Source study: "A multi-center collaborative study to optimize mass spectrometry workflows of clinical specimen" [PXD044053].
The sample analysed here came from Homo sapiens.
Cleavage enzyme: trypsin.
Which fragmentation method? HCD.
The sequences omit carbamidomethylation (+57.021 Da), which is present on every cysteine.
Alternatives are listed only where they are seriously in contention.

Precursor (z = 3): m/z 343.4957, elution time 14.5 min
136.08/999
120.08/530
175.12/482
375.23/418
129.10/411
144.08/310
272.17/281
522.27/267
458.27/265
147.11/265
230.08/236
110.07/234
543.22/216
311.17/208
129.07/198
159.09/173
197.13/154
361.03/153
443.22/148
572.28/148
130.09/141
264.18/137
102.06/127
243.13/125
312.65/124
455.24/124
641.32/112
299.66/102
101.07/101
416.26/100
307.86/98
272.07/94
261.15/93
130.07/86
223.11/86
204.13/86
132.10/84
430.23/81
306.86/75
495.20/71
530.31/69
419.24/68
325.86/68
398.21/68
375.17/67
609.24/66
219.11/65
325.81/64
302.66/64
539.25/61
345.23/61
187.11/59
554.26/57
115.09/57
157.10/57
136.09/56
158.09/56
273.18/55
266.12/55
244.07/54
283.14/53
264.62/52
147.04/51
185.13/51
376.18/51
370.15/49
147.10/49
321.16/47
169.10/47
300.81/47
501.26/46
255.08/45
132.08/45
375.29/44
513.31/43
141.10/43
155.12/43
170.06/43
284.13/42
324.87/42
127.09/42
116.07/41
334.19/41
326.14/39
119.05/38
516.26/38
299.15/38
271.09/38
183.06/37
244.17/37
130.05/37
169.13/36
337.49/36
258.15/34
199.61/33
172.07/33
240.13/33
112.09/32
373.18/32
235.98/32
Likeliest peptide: QCVWGHNK (confidence 0.98)
Modified residues: only the fixed ones; Molecular formula: C44H65N15O12S; Calculated monoisotopic mass: 1027.4658 Da; Bonds covered: 5 of 7; Organism: Homo sapiens; Order not shown by the fragments: Q1-V3
Assignments: 147.11 y1, 261.15 y2, 398.21 y3, 199.61 y3²⁺, 455.24 y4, 641.32 y5, 321.16 y5²⁺, 129.10 y1-H2O, 130.09 y1-NH3, 312.65 y5-NH3²⁺, 271.09 b2-H2O, 272.07 b2-NH3, 370.15 b3-H2O, 101.07 a1, 337.49 parent-H2O³⁺, 110.07 immonium H, 159.09 immonium W